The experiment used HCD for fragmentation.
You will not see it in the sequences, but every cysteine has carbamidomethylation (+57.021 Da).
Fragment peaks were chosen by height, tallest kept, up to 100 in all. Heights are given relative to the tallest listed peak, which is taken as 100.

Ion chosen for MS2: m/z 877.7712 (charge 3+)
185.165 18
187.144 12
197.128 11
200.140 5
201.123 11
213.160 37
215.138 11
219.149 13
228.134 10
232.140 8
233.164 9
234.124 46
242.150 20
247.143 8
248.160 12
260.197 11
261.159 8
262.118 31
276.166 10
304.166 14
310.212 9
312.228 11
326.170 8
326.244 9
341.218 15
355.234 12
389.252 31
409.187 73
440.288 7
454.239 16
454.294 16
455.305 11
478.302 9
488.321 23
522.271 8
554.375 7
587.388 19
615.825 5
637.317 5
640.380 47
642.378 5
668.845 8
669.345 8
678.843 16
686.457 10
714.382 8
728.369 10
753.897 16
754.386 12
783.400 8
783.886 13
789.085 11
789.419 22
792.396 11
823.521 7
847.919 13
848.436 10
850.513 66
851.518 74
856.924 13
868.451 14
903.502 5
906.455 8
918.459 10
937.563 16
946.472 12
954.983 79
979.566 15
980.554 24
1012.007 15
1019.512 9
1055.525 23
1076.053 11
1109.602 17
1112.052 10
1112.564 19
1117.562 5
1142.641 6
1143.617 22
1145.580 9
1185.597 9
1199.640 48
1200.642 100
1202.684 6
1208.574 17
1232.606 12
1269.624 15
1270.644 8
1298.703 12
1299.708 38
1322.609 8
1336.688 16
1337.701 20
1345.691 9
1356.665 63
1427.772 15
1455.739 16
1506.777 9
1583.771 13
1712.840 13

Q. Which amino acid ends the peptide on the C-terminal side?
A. Arginine, R.

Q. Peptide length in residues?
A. 23 residues in total.

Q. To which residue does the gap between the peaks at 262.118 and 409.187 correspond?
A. Taking the difference yields 147.069, in agreement with phenylalanine (F), residue mass 147.068.

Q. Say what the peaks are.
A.
276.166	y2
389.252	y3
488.321	y4
587.388	y5
686.457	y6
823.521	y7
937.563	y8
1109.602	y10
1269.624	y11
1356.665	y12
678.843	y12^2+
1455.739	y13
728.369	y13^2+
1583.771	y14
792.396	y14^2+
1712.840	y15
856.924	y15^2+
906.455	y16^2+
954.983	y17^2+
1012.007	y18^2+
1055.525	y19^2+
1112.052	y20^2+
1185.597	y21^2+
262.118	b2
409.187	b3
522.271	b4
783.400	y14-18^2+
783.886	y14-17^2+
847.919	y15-18^2+
946.472	y17-17^2+
234.124	a2
312.228	internal VVL
326.170	internal PVE

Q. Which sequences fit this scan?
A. NFFLSNPVEQVSCGDNHVVVLTR
Est. probability: 0.99

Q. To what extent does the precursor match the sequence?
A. theoretical_mz=877.7710; error=+0.2 ppm.

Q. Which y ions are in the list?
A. y2, y3, y4, y5, y6, y7, y8, y10, y11, y12, y13, y14, y15, y16, y17, y18, y19, y20 and y21.

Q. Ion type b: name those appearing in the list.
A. b2, b3 and b4.

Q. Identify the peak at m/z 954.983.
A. Ion: y17^2+. m/z: 954.983. Corresponds to the last 17 residues (PVEQVSCGDNHVVVLTR), charge 2+.